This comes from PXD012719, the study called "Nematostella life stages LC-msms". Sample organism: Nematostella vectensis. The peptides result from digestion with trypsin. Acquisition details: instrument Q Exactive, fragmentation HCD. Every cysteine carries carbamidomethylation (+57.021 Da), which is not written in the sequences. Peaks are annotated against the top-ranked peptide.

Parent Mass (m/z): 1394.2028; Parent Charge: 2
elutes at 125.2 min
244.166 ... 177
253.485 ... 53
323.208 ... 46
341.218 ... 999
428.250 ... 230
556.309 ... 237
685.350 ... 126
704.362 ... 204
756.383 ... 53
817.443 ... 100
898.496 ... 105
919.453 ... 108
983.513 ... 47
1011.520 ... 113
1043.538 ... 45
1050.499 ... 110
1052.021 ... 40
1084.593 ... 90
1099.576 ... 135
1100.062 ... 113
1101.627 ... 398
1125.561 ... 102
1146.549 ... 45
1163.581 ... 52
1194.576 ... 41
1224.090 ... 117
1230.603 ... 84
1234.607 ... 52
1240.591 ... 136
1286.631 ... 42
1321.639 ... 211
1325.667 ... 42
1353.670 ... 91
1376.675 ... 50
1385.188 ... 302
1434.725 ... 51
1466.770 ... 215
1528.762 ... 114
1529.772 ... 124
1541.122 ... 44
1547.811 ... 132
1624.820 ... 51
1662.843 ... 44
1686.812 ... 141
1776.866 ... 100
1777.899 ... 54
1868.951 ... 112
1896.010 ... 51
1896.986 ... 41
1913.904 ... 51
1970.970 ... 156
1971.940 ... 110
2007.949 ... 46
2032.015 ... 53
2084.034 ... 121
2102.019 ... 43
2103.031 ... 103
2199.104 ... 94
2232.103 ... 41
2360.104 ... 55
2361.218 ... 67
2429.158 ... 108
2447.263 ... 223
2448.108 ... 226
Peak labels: y(2) +PK = 244.166, y(3) +P = 341.218, y(4) +S = 428.250, y(6) +GA = 556.309, y(7) +E = 685.350, y(8) +A = 756.383, y(9) +Y = 919.453, y(10) +M = 1050.499, y(11) +L = 1163.581, y(12) +A = 1234.607, y(13) +S = 1321.639, y(14) +I = 1434.725, y(15) +L = 1547.811, y(16) +D = 1662.843, y(17) +N = 1776.866, y(19) +GH = 1970.970, y(20) +L = 2084.034, y(21) +D = 2199.104, y(21)^2+ = 1100.062, b(6) = 704.362, b(7) +L = 817.443, b(9) +GH = 1011.520, b(10) +N = 1125.561, b(11) +D = 1240.591, b(12) +L = 1353.670, b(13) +I = 1466.770, b(15) +SA = 1624.820, b(17) +LM = 1868.951, b(18) +Y = 2032.015, b(19) +A = 2103.031, b(19)^2+ = 1052.021, b(20) +E = 2232.103, b(23)^2+ +GAS = 1224.090, y(3)-H2O = 323.208, y(11)-NH3 = 1146.549, b(19)-NH3^2+ = 1043.538, b(23)-H2O = 2429.158, precursor-H2O^2+ = 1385.188
First choice: AKEFLDLGHNDLISALMYAEGASPPK, probability 0.99
Modified residues: none
Elemental formula: C125H195N31O39S
Monoisotopic mass: 2786.3949 Da
Precursor mass error: -1.4 ppm
Explained intensity: 68%
Backbone bonds with an ion: 18 of 25
Measured neutral mass: 2786.391 Da
Residues the ladder does not order: A1-L5, G8-H9, G21-A22, P25-K26